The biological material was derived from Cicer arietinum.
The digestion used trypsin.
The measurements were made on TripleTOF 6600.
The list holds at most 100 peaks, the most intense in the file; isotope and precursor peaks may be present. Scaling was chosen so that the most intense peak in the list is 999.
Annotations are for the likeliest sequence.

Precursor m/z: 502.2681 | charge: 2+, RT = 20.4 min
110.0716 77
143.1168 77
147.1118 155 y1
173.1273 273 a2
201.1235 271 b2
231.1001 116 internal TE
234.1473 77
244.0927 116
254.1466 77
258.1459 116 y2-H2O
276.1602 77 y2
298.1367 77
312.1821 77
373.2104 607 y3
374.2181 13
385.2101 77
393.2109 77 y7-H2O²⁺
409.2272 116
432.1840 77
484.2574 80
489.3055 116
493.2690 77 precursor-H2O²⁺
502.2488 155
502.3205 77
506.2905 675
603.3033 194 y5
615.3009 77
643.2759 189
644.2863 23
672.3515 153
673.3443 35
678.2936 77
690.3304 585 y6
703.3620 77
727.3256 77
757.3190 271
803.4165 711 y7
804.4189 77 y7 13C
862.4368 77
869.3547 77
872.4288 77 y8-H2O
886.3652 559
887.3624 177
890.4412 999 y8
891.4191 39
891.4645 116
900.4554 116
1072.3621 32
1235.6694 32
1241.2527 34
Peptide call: ISLSTEPEK, probability 0.99
Theoretical neutral mass: 1002.5233 Da
Share of listed intensity explained: 51%
Backbone bonds with an ion: 7 of 8
Neutral mass: 1002.522 Da